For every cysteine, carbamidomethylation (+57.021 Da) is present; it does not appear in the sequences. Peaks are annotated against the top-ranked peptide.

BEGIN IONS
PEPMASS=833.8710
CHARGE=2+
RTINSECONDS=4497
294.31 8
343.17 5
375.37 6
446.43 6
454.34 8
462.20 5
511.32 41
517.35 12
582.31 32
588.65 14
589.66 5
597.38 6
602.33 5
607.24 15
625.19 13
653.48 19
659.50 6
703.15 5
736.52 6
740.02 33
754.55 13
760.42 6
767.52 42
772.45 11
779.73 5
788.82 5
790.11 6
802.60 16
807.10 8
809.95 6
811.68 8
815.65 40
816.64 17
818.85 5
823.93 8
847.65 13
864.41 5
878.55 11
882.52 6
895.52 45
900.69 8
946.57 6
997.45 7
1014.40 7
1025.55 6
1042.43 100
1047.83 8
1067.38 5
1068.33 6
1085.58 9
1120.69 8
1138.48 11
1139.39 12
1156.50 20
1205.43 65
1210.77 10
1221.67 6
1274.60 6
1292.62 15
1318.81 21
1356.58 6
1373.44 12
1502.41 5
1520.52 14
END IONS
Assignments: 294.31 is y2+, 454.34 is y3+, 462.20 is b4+, 511.32 is y4+, 582.31 is y5+, 597.38 is a5+, 607.24 is b5-H2O+, 625.19 is b5+, 653.48 is y6+, 740.02 is y12++, 754.55 is b6-H2O+, 767.52 is y7+, 772.45 is b6+, 878.55 is y8-NH3+, 882.52 is b7-H2O+, 895.52 is y8+, 997.45 is b8-NH3+, 1014.40 is b8+, 1025.55 is y9-NH3+, 1042.43 is y9+, 1067.38 is b9-H2O+, 1068.33 is b9-NH3+, 1085.58 is b9+, 1138.48 is b10-H2O+, 1139.39 is b10-NH3+, 1156.50 is b10+, 1205.43 is y10+, 1318.81 is y11+, 1356.58 is b12-NH3+, 1373.44 is b12+, 1520.52 is b13+
Peptide call: TSCLYFQNAAGCFK
ID confidence: 0.99
Alternatives: none found
Modified residues: only the fixed ones
Elemental formula: C73H107N19O22S2
Precursor mass error: -0.3 ppm
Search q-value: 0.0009
Protein match: pH-response regulator protein palA/RIM20 (RIM20, Q12033)
Species: Saccharomyces cerevisiae
Observed mass: 1665.727 Da
Stretches of unproven order: T1-S2

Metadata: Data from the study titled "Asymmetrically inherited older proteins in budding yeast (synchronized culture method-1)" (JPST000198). Taxon: Saccharomyces cerevisiae. Sample details: material: mother cells; treatment: alpha-factor synchronization; time: one cell cycle after G1 release; fraction: fraction 21. Peptides were generated by digestion with trypsin. Acquisition instrument: LTQ Orbitrap. Fragment tolerance: 0.5 m/z.